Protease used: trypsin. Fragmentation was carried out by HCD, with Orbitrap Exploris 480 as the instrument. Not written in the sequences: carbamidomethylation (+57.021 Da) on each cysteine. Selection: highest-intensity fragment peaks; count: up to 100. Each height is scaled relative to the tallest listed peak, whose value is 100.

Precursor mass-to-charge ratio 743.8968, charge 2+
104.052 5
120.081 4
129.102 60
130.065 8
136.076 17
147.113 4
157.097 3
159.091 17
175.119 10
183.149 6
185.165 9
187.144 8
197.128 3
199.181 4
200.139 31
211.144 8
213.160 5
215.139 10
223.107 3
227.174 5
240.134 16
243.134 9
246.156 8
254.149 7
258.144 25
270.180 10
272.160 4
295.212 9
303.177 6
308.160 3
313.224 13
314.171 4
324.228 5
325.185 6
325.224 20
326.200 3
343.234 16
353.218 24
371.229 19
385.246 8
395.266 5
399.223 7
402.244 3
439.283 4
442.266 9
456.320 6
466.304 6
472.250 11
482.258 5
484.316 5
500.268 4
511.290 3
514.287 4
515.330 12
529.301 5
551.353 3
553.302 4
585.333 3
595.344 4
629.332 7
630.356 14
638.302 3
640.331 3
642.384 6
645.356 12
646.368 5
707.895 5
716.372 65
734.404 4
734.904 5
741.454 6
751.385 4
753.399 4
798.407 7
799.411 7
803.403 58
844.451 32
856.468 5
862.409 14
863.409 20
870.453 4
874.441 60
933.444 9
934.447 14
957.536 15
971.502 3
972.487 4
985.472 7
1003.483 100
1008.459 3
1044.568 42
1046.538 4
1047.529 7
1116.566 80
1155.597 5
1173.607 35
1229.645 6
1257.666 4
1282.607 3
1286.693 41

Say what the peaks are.
mz,ion
120.081,immonium F
129.102,a2
157.097,b2
175.119,y1
187.144,int(TI-CO)
197.128,int(TI-H2O)
199.181,int(II-CO)
215.139,int(TI)
227.174,int(II)
240.134,b3-H2O
243.134,int(IE)
246.156,y2
254.149,int(GTI-H2O)
258.144,b3
272.160,int(GTI)
314.171,int(IEA)
343.234,a4
353.218,b4-H2O
371.229,b4
385.246,int(GTII)
456.320,a5
466.304,b5-H2O
472.250,y4
484.316,b5
595.344,b6-H2O
716.372,y6
803.403,y7
874.441,y8
985.472,y9-H2O
1003.483,y9
1116.566,y10
1229.645,y11

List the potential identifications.
VGTIIEASPFPEAR
Confidence in the match: near certain, 99%
Further peaks fit a co-eluting peptide: AKLESLVDDLVQR/2 at m/z 743.42, with b2 200.139, y2 303.177, b3 313.224, y3 402.244, b4 442.266, y4 515.330, b5 529.301, y5 630.356, b6 642.384, b7 741.454, y7 844.451, y8 957.536, b9 971.502, y9 1044.568, y10 1173.607, y11 1286.693